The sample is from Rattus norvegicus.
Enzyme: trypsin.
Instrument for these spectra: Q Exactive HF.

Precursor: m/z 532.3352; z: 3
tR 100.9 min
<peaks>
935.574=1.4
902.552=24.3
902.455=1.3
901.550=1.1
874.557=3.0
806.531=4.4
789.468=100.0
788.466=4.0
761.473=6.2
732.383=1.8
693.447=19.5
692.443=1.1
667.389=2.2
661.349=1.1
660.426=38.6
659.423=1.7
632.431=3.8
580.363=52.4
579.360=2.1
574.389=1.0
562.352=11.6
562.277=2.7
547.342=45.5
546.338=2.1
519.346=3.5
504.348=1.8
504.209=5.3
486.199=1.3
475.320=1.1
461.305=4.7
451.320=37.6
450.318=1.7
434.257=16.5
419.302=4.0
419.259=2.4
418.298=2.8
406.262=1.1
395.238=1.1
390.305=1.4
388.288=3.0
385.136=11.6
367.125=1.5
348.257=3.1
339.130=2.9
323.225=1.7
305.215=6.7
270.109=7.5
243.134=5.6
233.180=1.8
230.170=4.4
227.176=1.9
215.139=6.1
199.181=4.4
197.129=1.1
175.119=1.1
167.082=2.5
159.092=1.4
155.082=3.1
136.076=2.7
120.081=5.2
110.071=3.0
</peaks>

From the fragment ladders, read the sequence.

Taking the precursor at m/z 532.3352 with its charge of 3+, we get a neutral mass of 1593.984 Da.

Take water plus a proton (19.018) as the start and read the y series from the C-terminus:
y1 451.320: +432.302 = K(+304.21)
y2 580.363: +129.043 = E
y3 693.447: +113.084 = L/I
y4 806.531: +113.084 = L/I
y5 935.574: +129.043 = E
What is left from the last y ion to MH+: 659.42 = unidentified residues

b series | from N-terminus | start H+ (1.007):
b1 434.257: +433.250 = E with the terminal +304.21
b2 547.342: +113.085 = L/I
b3 660.426: +113.084 = L/I
b4 789.468: +129.042 = E
b5 902.552: +113.084 = L/I
Step from the last b ion to MH+ less water: 674.43 = unidentified residues

Sequence matched: (tmtpro)-ELIELLEK(tmtpro) (theoretical mass 1593.984 Da). Telling L from I takes more than these masses.

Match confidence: 0.99
Assignments:
mz,ion
451.320,y1
580.363,y2
693.447,y3
806.531,y4
935.574,y5
434.257,b1
547.342,b2
660.426,b3
789.468,b4
902.552,b5
562.352,y2-H2O
406.262,a1
519.346,a2
632.431,a3
761.473,a4
874.557,a5
199.181,int(LI-CO)
215.139,int(IE-CO)
227.176,int(LI)
243.134,int(IE)
305.215,whole tag